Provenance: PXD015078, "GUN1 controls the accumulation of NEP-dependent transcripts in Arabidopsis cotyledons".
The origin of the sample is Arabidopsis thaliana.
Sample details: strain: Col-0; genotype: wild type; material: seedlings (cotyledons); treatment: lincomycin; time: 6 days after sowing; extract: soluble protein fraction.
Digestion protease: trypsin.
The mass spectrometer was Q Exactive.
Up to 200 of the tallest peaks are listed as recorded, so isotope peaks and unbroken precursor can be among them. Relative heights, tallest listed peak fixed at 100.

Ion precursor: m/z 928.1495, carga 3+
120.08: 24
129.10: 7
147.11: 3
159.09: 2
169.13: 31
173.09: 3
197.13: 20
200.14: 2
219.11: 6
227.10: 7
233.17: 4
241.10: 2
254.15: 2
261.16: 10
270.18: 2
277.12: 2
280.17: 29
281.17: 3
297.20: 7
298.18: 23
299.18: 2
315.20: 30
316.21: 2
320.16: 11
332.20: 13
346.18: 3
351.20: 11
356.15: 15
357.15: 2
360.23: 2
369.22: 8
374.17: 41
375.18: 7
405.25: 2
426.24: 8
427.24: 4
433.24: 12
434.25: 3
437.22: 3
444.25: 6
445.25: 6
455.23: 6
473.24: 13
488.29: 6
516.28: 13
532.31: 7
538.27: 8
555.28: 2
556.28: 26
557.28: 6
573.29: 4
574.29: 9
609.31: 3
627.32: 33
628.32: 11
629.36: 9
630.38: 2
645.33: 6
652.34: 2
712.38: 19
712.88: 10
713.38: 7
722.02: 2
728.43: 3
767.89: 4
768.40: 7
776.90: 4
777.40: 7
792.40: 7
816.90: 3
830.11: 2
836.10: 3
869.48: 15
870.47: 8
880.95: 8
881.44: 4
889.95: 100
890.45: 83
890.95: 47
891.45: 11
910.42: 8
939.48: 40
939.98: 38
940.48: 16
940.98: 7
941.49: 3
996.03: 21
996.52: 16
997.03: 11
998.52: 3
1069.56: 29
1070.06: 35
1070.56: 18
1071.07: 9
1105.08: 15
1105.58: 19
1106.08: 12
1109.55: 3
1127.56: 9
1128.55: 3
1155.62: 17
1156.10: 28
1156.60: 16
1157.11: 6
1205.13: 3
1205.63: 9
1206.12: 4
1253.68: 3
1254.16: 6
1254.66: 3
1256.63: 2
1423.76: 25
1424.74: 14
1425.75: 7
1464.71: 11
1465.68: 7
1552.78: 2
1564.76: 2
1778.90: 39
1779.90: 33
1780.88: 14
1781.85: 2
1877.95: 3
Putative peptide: [Formyl]-TFPVTAFIVPEEPAKEEPAKEEPAK (probable)
Modifications: formylation on the N-terminus | Calculated mass: 2781.4113 Da | Mass error: +5.5 ppm | Explained intensity: 82% | Bonds covered: 18 of 24 | Species: Arabidopsis thaliana | Measured neutral mass: 2781.427 Da | Order not fixed by the main ion series: T1-F2, P10-E11, P13-K15, P18-A19, P23-A24
What each peak is: y(1) 147.11, y(3) 315.20, y(4) 444.25, y(5) 573.29, y(6)++ 351.20, y(8) 869.48, y(9) 998.52, y(10) 1127.56, y(13) 1423.76, y(13)++ 712.38, y(14) 1552.78, y(14)++ 776.90, y(16) 1778.90, y(16)++ 889.95, y(17) 1877.95, y(17)++ 939.48, y(18)++ 996.03, y(19)++ 1069.56, y(20)++ 1105.08, y(21)++ 1155.62, y(22)++ 1205.13, y(23)++ 1253.68, b(2) 277.12, b(3) 374.17, b(4) 473.24, b(5) 574.29, b(6) 645.33, b(7) 792.40, y(1)-H2O 129.10, y(2)-H2O 200.14, y(3)-H2O 297.20, y(3)-NH3 298.18, y(4)-H2O 426.24, y(5)-H2O 555.28, y(10)-H2O 1109.55, y(14)-H2O++ 767.89, y(14)-NH3++ 768.40, y(16)-H2O++ 880.95, b(4)-H2O 455.23, b(5)-H2O 556.28, b(6)-H2O 627.32, a(3) 346.18, a(4) 445.25, int(PV-CO) 169.13, int(TA) 173.09, int(PV) 197.13, int(AF) 219.11, int(PE) 227.10, int(FI-CO) 233.17, int(FI) 261.16, int(TAF) 320.16, int(AFI) 332.20, int(PEE) 356.15, int(FIV) 360.23, int(PVTA) 369.22, int(TAFI) 433.24, int(PVTAF) 516.28, int(PEEPAK) 652.34, Imm-F 120.08, y(3)-NH3 13C 299.18, int(PEE) 13C 357.15, b(3) 13C 375.18, y(4)-H2O 13C 427.24, int(TAFI) 13C 434.25, b(5)-H2O 13C 557.28, b(6)-H2O 13C 628.32, y(13)++ 13C 712.88, y(13)++ 13C2 713.38, y(14)++ 13C 777.40, y(8) 13C 870.47, y(16)-H2O++ 13C 881.44, y(16)++ 13C 890.45, y(16)++ 13C2 890.95, y(16)++ 13C3 891.45, y(17)++ 13C 939.98, y(17)++ 13C2 940.48, y(17)++ 13C3 940.98, y(19)++ 13C 1070.06, y(19)++ 13C2 1070.56, y(19)++ 13C3 1071.07, y(20)++ 13C 1105.58, y(20)++ 13C2 1106.08, y(10) 13C 1128.55, y(22)++ 13C 1205.63, y(16) 13C 1779.90